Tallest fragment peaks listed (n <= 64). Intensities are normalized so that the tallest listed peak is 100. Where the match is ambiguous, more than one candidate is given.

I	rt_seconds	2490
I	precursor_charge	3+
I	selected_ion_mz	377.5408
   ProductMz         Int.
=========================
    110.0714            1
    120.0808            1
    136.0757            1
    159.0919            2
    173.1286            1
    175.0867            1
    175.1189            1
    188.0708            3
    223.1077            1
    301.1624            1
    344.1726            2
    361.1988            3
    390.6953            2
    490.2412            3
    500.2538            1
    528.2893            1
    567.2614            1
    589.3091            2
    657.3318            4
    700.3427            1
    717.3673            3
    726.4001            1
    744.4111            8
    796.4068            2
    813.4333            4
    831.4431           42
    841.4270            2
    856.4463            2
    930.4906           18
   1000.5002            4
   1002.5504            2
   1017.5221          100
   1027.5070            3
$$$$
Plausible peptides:
- LSGRQVERW | high, 99%
Chemical formula: C49H79N17O14; Monoisotopic mass: 1129.5992 Da; Explained intensity: 63%; Cleavages seen: 6 of 8; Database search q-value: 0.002
Assignments:
361.20,y2
490.24,y3
589.31,y4
717.37,y5
930.49,y7
1017.52,y8
344.17,y2-NH3
700.34,y5-NH3
856.45,y6-NH3
1000.50,y8-NH3
173.13,a2
301.16,int. SGR
159.09,immonium W

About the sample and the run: Material from Homo sapiens was analysed. Conditions of this sample: material: primary tumor tissue (colon); clinical group: colorectal adenocarcinoma; extract: HLA class I peptides (W6/32 immunoprecipitation). The peptides were analyzed without enzymatic digestion. Run on Orbitrap Ascend.